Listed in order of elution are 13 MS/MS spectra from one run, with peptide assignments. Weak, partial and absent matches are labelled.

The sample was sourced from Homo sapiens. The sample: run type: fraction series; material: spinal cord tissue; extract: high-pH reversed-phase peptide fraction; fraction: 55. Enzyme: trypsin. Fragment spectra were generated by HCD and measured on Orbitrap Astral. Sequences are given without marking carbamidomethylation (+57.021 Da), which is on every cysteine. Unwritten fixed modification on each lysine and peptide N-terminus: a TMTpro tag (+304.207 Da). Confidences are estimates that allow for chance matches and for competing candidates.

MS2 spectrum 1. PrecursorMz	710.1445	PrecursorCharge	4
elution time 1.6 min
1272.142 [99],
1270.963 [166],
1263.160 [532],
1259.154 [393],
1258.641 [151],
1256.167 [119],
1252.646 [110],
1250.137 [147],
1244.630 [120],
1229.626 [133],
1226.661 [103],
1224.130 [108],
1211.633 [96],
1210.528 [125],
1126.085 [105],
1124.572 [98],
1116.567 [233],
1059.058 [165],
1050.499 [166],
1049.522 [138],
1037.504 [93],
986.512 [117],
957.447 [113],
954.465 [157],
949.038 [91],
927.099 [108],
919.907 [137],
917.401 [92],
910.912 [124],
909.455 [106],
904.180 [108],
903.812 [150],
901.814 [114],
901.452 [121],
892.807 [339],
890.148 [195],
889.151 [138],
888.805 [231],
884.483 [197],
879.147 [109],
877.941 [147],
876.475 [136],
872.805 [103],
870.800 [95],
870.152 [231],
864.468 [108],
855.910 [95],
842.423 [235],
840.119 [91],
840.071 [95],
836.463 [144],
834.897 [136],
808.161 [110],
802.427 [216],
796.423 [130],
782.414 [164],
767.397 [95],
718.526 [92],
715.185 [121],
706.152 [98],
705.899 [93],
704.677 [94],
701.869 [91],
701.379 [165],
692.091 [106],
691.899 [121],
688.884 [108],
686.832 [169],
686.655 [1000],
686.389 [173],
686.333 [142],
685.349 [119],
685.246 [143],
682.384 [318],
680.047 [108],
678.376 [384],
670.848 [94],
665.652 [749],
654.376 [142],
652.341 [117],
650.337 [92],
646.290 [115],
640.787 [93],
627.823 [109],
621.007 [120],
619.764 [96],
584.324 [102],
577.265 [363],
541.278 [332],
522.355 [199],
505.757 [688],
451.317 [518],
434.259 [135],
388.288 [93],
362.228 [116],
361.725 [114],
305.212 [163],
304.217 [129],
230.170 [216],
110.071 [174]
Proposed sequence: EKGEDEKEEEDRK
Estimated confidence: 0.55
Observed mass: 2836.549 Da
Fragment ions: 451.317 y1, 884.483 y9-H2O(2+), 305.212 whole tag, 434.259 b1, 796.423 b12(3+), 304.217 y2(2+), 986.512 y11(2+), 361.725 y3(2+), 584.324 b5(2+), 706.152 precursor-NH3(4+) 13C, 705.899 precursor-NH3(4+)

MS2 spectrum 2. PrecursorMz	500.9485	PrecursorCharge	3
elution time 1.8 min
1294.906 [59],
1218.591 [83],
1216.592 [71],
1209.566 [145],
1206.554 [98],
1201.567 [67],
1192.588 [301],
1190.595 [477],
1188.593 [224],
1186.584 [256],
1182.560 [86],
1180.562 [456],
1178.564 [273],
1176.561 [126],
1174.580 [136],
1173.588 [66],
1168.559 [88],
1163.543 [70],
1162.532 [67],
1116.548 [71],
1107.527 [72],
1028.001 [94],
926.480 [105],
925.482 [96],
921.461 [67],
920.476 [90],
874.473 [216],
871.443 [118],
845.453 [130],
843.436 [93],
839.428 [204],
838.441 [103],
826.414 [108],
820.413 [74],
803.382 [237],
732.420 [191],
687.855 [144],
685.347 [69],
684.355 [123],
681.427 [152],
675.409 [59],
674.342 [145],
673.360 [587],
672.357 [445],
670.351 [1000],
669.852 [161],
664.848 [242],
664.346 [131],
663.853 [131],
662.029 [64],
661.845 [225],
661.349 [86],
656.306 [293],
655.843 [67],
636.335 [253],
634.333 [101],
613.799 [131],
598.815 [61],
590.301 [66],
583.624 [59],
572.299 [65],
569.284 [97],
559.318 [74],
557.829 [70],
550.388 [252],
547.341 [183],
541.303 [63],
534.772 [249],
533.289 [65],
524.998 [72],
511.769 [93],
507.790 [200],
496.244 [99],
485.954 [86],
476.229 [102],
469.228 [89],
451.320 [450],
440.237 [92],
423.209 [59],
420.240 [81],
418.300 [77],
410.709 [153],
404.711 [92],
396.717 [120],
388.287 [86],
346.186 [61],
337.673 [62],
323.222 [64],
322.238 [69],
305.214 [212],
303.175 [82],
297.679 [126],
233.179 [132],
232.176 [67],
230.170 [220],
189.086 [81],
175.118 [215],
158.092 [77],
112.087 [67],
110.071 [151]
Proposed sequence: DRDEMVK
Estimated confidence: 0.99
Observed mass: 1499.824 Da
Fragment ions: 673.360 b3-H2O, 451.320 y1, 550.388 y2, 803.382 b4-NH3, 305.214 whole tag, 410.709 b4(2+), 681.427 y3, 674.342 b3-NH3, 476.229 b5(2+), 420.240 b1, 820.413 b4, 559.318 b2-NH3, 112.087 imm(R-NH3), 541.303 y6(2+), 337.673 b3-NH3(2+), 346.186 b3(2+)

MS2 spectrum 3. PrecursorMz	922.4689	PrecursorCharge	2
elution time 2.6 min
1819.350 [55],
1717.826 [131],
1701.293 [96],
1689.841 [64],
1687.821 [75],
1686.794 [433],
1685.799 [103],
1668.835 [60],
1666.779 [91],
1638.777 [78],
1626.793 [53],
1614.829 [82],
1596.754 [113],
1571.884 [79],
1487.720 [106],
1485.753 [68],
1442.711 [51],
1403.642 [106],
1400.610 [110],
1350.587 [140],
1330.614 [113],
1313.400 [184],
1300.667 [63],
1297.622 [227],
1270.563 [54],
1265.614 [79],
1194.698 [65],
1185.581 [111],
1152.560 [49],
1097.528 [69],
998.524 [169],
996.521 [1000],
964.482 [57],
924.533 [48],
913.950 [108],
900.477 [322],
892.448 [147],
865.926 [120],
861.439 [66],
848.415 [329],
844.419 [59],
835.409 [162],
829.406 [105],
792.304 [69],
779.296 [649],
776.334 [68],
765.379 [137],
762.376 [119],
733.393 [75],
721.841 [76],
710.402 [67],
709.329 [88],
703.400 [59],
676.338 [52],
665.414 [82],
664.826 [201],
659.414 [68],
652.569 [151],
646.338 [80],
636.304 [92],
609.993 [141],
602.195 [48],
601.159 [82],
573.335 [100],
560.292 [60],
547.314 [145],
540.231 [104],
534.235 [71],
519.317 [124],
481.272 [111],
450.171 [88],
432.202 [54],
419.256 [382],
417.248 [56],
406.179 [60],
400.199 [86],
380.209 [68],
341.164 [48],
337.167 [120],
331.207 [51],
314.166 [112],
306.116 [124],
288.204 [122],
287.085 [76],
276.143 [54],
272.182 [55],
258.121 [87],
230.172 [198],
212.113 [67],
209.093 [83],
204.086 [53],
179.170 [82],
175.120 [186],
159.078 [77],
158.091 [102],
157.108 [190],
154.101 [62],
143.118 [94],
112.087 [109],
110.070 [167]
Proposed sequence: NQWDGTQHGVELR
Estimated confidence: 0.99
Observed mass: 1842.923 Da
Fragment ions: 996.521 y9, 419.256 b1, 848.415 b4, 1297.622 y11, 664.826 b9(2+), 157.108 y1-H2O, 175.120 y1, 110.070 imm(H), 835.409 b12(2+), 547.314 b2, 519.317 a2, 288.204 y2, 112.087 imm(R-NH3), 913.950 precursor-NH3(2+), 158.091 y1-NH3, 573.335 y5, 636.304 b8(2+), 733.393 b3, 710.402 y6, 417.248 y3

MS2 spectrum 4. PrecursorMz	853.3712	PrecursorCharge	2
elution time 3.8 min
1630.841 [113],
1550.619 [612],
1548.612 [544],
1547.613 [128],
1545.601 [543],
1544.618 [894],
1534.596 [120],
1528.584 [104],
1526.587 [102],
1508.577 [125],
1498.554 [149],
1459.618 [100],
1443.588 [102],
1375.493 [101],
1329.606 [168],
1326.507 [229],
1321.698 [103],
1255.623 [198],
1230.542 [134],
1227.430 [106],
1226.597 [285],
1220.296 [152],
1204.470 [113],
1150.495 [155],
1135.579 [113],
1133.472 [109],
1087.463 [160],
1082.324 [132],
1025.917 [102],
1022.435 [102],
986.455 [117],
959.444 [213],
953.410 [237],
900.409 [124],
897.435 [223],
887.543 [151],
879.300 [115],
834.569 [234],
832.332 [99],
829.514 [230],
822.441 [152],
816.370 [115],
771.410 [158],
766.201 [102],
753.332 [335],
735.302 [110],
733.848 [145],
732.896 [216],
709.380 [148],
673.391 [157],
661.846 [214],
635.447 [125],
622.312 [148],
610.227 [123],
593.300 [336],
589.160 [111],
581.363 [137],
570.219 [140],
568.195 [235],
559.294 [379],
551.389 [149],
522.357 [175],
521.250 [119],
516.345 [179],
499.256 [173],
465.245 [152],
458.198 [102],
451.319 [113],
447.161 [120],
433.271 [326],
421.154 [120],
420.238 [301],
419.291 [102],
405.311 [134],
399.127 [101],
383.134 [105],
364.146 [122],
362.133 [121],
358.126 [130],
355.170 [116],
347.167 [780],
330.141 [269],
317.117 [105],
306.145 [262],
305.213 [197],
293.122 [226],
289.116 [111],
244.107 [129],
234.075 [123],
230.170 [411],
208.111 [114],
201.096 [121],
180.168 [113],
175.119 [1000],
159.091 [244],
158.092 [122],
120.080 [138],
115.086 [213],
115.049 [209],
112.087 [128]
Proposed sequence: CQCFSGWEGDR
Estimated confidence: 0.99
Observed mass: 1704.728 Da
Fragment ions: 175.119 y1, 347.167 y3, 593.300 b2, 753.332 b3, 330.141 y3-NH3, 159.091 imm(W), 953.410 y8, 305.213 whole tag, 465.245 b1, 120.080 imm(F), 1230.542 b7, 112.087 imm(R-NH3), 900.409 b4, 158.092 y1-NH3, 458.198 y4-H2O

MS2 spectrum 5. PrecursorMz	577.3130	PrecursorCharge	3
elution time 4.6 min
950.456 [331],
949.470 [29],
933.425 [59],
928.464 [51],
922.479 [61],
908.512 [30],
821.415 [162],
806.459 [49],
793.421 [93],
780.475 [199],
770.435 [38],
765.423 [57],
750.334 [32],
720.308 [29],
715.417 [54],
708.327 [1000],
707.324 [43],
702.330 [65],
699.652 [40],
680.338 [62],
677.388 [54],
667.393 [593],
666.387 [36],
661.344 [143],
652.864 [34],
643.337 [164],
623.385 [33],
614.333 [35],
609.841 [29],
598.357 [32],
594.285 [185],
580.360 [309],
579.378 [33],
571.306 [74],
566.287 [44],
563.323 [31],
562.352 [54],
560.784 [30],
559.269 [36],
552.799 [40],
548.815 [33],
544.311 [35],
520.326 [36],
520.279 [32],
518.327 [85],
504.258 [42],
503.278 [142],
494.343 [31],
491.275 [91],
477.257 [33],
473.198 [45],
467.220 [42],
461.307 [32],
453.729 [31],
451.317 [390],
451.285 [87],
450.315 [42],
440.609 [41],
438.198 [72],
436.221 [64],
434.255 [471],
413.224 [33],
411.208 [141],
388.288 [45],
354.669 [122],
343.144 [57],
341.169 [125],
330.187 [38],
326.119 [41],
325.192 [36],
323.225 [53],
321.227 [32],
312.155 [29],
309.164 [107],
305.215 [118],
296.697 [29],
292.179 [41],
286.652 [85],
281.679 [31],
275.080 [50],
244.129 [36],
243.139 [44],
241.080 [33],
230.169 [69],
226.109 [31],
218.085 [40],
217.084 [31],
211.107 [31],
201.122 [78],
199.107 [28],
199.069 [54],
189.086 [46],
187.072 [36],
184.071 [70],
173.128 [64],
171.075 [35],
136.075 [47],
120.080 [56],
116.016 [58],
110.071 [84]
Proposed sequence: ECNLELSEK
Estimated confidence: 0.99
Observed mass: 1728.917 Da
Fragment ions: 708.327 b3, 667.393 y3, 434.255 b1, 451.317 y1, 950.456 b5, 580.360 y2, 780.475 y4, 594.285 b2, 821.415 b4, 305.215 whole tag, 793.421 a4, 201.122 internal-LS, 571.306 precursor-H2O(3+), 173.128 internal-LS-CO, 680.338 a3, 933.425 b5-NH3, 562.352 y2-H2O, 275.080 internal-CN, 566.287 a2, 325.192 y3-H2O(2+), 281.679 y2-H2O(2+)

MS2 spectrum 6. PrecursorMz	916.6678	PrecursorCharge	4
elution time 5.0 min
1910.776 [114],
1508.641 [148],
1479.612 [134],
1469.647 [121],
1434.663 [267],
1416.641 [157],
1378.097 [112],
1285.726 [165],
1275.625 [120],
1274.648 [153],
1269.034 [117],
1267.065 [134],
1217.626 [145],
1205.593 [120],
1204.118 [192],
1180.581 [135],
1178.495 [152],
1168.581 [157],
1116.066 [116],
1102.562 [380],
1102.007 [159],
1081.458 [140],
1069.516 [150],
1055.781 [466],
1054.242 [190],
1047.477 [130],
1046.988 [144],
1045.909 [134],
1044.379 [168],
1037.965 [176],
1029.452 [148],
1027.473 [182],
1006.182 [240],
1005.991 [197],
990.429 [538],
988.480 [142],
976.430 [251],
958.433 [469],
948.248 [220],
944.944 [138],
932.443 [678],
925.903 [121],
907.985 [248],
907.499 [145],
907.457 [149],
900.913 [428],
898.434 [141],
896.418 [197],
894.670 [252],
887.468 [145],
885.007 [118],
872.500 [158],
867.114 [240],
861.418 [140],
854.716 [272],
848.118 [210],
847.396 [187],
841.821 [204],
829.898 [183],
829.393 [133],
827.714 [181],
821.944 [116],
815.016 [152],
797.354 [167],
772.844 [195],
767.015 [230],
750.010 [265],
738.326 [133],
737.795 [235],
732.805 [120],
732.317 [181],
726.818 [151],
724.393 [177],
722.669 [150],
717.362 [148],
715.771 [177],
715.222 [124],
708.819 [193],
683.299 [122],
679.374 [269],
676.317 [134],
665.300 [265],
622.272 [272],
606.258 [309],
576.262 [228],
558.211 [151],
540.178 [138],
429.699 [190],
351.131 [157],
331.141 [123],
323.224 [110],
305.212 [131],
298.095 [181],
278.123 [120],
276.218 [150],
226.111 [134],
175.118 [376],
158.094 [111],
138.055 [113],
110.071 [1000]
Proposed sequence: M(+15.99)VQEQCCHSQLEELHCATGISLANEQDR
Estimated confidence: 0.90
Observed mass: 3662.642 Da
Fragment ions: 110.071 imm(H), 932.443 y8, 990.429 b13(2+), 1102.562 y10, 175.118 y1, 854.716 b18(3+), 679.374 b3, 1434.663 y13, 708.819 y13-H2O(2+), 732.317 y6, 1037.965 b14-H2O(2+), 797.354 b16(3+), 1416.641 y13-H2O, 1274.648 y12, 1046.988 b14(2+), 898.434 y16-H2O(2+), 305.212 whole tag, 925.903 b12(2+), 158.094 y1-NH3

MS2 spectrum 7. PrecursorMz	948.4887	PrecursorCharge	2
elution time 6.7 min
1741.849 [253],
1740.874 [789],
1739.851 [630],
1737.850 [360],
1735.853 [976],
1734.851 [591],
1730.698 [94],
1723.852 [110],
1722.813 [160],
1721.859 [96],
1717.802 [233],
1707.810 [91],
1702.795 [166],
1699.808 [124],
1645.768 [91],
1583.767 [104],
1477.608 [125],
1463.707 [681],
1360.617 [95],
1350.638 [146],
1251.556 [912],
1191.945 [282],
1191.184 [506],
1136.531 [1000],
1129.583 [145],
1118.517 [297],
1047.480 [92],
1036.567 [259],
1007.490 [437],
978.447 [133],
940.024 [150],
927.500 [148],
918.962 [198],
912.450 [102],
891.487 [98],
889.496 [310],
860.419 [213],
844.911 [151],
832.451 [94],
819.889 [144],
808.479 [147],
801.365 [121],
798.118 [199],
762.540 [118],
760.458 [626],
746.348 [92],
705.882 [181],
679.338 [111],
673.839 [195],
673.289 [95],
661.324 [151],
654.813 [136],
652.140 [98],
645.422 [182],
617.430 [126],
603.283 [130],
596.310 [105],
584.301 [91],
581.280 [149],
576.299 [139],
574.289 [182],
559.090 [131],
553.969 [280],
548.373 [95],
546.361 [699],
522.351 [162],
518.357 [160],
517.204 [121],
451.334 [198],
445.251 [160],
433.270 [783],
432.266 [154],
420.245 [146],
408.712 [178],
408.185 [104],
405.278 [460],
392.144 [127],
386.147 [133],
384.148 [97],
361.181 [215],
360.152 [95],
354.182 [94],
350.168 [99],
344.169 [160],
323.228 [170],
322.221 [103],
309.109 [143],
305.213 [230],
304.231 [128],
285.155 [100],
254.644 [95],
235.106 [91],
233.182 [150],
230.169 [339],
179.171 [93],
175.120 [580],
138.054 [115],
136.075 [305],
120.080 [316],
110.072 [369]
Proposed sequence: QLVDEFQASGGVGER
Estimated confidence: 0.99
Observed mass: 1894.963 Da
Fragment ions: 1136.531 y11, 1251.556 y12, 433.270 b1, 546.361 b2, 1463.707 y14, 760.458 b4, 175.120 y1, 405.278 a1, 1007.490 y10, 120.080 imm(F), 889.496 b5, 1118.517 y11-H2O, 1036.567 b6, 305.213 whole tag, 361.181 y3, 860.419 y9, 645.422 b3, 574.289 y6, 518.357 a2, 661.324 y7, 1350.638 y13, 392.144 internal-DEF, 617.430 a3, 1721.859 b14

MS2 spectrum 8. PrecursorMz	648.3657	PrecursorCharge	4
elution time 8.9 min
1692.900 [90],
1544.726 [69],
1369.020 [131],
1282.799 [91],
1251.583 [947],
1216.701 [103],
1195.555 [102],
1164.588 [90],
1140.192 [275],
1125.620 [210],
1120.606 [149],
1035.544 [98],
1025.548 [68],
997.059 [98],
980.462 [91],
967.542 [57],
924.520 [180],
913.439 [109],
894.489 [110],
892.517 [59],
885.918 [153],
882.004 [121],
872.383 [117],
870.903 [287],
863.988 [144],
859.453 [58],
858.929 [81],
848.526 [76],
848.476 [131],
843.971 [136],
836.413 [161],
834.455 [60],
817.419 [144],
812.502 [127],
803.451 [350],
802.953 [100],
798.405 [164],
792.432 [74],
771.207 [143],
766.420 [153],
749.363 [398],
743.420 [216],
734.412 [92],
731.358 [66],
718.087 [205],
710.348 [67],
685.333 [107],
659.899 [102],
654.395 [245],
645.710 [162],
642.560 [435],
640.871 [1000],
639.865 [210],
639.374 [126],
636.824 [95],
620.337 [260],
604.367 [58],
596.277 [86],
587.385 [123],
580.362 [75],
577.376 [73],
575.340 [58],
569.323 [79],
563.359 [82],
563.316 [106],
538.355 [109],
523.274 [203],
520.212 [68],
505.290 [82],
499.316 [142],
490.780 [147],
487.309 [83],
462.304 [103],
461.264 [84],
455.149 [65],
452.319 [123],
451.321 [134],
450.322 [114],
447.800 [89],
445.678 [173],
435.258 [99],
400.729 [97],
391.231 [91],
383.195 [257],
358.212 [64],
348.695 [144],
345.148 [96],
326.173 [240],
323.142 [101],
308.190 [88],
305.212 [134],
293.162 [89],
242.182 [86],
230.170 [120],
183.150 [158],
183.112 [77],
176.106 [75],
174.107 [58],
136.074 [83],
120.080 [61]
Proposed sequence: EADEVKPLDELYEK
Estimated confidence: 0.99
Observed mass: 2589.434 Da
Fragment ions: 640.871 b6(2+), 749.363 b4, 803.451 b9(2+), 743.420 y3, 924.520 b11(2+), 305.212 whole tag, 451.321 y1, 136.074 imm(Y), 505.290 b2, 580.362 y2, 731.358 b4-H2O, 859.453 b10-NH3(2+), 967.542 y5-H2O

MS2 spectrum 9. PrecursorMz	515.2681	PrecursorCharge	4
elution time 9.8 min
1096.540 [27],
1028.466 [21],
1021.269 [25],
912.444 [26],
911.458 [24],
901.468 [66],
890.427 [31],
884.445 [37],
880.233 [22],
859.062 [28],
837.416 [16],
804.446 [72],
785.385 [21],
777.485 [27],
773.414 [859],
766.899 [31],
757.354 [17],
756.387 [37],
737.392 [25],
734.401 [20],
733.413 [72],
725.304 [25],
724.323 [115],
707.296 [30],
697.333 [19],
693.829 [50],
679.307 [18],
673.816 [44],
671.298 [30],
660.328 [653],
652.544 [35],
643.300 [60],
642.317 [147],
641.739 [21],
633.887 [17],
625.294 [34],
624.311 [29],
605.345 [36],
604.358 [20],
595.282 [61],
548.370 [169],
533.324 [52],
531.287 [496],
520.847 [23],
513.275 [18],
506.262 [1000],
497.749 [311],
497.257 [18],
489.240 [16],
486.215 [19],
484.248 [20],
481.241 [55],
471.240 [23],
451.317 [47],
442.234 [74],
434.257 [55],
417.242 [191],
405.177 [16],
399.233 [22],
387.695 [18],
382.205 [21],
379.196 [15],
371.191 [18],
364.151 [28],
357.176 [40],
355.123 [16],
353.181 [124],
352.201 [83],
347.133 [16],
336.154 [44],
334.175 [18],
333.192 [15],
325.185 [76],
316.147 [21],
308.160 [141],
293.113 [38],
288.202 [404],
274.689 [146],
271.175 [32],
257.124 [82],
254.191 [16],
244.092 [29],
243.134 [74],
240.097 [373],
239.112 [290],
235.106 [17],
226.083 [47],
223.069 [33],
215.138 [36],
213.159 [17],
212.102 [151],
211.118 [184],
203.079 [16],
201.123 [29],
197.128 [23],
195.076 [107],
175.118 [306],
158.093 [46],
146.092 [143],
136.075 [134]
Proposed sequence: no peptide assigned
Observed mass: 2057.043 Da

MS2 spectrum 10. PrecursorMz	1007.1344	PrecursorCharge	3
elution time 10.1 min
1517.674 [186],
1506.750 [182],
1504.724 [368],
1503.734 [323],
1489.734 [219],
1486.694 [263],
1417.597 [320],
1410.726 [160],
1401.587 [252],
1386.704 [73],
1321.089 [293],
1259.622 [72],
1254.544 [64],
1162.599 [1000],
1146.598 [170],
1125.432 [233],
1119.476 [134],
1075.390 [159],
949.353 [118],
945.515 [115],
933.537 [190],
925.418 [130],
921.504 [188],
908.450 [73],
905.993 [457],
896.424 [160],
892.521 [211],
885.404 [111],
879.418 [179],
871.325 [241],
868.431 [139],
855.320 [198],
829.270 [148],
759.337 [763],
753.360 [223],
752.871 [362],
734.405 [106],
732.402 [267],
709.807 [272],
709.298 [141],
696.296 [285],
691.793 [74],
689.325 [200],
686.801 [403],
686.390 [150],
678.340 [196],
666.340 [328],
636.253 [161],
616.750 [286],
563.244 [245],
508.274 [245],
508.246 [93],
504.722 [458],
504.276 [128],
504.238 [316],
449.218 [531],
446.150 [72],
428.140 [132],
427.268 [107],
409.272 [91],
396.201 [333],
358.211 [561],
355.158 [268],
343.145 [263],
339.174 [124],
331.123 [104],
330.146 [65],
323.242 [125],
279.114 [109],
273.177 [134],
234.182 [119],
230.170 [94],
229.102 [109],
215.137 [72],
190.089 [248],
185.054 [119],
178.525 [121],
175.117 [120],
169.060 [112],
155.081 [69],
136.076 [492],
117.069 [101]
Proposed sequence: SDSTNSEDNYVPMNPGSSTLLAMER
Estimated confidence: 0.60
Observed mass: 3018.381 Da
Fragment ions: 136.076 imm(Y), 1503.734 y14, 1417.597 b10, 732.402 y6, 1486.694 y14-NH3, 879.418 b6-NH3, 896.424 b6, 868.431 a6, 175.117 y1, 1254.544 b9

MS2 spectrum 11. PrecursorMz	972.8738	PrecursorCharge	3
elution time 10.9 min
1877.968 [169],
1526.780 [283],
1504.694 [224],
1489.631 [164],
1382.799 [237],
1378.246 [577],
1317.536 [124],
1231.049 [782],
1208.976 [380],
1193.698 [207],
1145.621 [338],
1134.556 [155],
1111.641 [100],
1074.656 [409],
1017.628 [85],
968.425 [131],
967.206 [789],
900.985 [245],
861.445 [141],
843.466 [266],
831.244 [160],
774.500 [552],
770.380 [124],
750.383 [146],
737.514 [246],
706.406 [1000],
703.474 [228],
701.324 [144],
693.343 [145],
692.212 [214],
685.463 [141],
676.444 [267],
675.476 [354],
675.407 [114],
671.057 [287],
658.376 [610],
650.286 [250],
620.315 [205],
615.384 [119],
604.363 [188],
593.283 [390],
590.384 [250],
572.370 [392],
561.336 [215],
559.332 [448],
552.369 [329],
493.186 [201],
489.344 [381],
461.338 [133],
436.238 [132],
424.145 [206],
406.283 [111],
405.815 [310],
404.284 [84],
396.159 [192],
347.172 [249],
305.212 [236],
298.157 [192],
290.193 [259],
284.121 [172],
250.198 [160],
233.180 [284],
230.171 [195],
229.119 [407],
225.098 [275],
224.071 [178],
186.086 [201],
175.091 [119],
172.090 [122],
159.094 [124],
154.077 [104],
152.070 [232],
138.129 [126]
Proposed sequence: no peptide assigned
Observed mass: 2915.600 Da

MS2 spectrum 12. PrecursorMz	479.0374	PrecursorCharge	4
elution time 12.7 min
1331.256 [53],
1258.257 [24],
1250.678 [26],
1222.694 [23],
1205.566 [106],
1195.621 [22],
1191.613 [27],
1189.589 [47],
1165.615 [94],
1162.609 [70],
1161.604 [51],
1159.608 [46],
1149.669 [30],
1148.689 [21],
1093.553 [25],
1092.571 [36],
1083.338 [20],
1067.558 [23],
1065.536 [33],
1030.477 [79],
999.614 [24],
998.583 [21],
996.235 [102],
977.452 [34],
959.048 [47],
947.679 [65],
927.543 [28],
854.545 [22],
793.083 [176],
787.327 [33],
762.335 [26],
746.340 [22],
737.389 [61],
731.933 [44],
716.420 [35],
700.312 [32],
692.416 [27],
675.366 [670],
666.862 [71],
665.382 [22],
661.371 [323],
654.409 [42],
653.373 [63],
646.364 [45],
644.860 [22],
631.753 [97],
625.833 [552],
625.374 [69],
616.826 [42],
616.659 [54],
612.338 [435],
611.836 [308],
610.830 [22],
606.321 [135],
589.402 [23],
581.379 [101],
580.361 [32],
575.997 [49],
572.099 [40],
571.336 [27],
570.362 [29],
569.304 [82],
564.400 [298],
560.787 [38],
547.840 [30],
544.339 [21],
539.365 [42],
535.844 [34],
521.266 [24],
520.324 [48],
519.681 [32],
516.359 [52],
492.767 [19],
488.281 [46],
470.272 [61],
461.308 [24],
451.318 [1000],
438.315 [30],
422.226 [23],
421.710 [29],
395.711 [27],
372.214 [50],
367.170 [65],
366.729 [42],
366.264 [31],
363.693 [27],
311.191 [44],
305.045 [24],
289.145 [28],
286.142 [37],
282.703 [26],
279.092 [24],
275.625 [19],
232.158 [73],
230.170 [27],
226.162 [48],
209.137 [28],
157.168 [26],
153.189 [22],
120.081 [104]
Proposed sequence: WDFMRPIVLK
Estimated confidence: 0.95
Observed mass: 1912.120 Da
Fragment ions: 451.318 y1, 675.366 b8(2+), 625.833 b7(2+), 564.400 y2, 606.321 b2, 120.081 imm(F), 666.862 b8-NH3(2+), 226.162 y1(2+), 616.826 b7-H2O(2+), 654.409 y8(2+), 282.703 y2(2+)

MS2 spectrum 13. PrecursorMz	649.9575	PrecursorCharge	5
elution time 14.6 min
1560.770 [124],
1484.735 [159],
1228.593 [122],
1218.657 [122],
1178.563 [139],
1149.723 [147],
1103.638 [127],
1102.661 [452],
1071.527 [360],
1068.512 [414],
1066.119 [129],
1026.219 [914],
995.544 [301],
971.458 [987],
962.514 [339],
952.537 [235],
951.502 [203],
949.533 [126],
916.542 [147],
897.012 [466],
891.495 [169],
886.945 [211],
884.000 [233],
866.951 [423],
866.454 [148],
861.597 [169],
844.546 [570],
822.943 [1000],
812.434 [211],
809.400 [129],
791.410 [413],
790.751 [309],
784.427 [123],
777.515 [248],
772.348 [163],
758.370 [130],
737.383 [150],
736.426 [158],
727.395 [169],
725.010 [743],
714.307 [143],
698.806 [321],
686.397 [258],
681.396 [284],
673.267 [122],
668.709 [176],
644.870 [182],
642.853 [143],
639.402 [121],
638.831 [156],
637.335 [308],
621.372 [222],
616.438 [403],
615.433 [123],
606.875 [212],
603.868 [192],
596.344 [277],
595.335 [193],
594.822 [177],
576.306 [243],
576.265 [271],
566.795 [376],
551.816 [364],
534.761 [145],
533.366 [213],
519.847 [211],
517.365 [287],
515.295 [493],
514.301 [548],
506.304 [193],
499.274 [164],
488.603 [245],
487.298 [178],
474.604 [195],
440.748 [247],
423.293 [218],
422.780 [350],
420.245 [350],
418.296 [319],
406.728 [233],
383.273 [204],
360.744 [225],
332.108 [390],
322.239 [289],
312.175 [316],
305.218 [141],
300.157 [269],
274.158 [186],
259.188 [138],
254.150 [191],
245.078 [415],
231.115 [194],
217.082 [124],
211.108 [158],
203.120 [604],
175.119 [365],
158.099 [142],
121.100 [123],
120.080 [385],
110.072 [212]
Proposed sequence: LVVLDEELEGISPDELKDELPER
Estimated confidence: 0.90
Observed mass: 3244.751 Da
Fragment ions: 822.943 y11(2+), 844.546 b5, 514.301 y4, 616.438 b3, 175.119 y1, 418.296 b1, 517.365 b2, 951.502 y14(2+), 866.454 y12(2+), 758.370 y6